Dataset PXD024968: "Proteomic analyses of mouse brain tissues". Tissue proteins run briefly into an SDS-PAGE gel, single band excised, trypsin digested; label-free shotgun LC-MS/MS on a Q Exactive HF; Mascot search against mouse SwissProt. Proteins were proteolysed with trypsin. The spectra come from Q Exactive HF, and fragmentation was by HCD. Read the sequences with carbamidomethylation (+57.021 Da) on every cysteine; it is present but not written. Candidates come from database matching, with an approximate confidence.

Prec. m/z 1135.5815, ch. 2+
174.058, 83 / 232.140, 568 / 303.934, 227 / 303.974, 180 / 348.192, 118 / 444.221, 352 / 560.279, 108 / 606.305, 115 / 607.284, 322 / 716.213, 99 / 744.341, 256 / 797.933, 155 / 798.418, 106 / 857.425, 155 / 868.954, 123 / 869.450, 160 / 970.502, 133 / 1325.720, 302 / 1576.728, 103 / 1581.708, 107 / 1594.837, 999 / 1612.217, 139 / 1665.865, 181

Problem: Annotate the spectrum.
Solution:
1594.837	y14
232.140	y2
444.221	y4
607.284	y5
1325.720	y11
744.341	y6
1665.865	y15
869.450	y16^2+ M+1
857.425	y7
797.933	y14^2+
970.502	y8
868.954	y16^2+
348.192	b3

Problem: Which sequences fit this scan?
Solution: ALYADAAPGDKNLLLHYPDGR
Confidence: confident